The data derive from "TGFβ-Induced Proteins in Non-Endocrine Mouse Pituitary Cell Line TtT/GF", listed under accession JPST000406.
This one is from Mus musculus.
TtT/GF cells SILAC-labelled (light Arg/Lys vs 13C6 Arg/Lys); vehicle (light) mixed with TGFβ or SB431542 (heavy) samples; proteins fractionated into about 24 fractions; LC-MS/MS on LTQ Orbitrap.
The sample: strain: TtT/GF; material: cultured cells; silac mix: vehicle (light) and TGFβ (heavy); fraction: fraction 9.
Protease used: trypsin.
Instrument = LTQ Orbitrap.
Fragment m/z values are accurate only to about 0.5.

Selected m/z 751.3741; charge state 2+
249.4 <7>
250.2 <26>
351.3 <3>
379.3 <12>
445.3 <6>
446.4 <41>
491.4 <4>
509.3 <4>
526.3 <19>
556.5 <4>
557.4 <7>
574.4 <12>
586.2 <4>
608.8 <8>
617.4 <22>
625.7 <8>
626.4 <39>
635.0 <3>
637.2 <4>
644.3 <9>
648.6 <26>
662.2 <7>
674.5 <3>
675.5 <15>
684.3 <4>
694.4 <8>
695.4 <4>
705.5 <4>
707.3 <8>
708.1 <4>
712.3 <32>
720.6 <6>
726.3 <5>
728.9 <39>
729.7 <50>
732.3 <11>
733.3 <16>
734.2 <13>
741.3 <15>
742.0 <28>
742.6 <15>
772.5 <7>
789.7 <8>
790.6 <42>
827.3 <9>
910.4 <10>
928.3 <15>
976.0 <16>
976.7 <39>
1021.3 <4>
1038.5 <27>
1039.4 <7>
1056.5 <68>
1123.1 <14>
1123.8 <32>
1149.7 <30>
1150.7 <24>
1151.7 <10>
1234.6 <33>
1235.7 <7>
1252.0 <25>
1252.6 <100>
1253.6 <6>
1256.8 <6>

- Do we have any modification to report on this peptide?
  Yep: a heavy SILAC label on K12.

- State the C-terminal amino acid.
  Lysine, written K.

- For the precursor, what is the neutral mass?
  M = (m/z − 1.00728) × 2 = 1500.734 Da.

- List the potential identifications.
  SYQFWDTQPVPK[Label:13C(6)] (firm, 99%)

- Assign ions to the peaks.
  y2 250.2
a3 351.3
b3 379.3
y4 446.4
b4-NH3 509.3
b4 526.3
y5-H2O 556.5
y5-NH3 557.4
y5 574.4
y10-H2O²⁺ 617.4
y10²⁺ 626.4
y6 675.5
a5 684.3
b5-H2O 694.4
b5 712.3
prec-H2O²⁺ 742.6
y7-H2O 772.5
y7 790.6
b6 827.3
b7-H2O 910.4
b7 928.3
y8 976.7
b8-H2O 1038.5
b8 1056.5
y9 1123.8
b10-H2O or y10-NH3 1234.6
b10 1252.6
b10 13C 1253.6

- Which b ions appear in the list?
  b3, b4, b5, b6, b7, b8 and b10.

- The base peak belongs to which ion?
  The ion observed at m/z 1252.6 is b10. It represents the first 10 residues (SYQFWDTQPV), charge 1+.

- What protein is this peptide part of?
  Glycylpeptide N-tetradecanoyltransferase 1 (Nmt1, O70310), residues 116 to 127.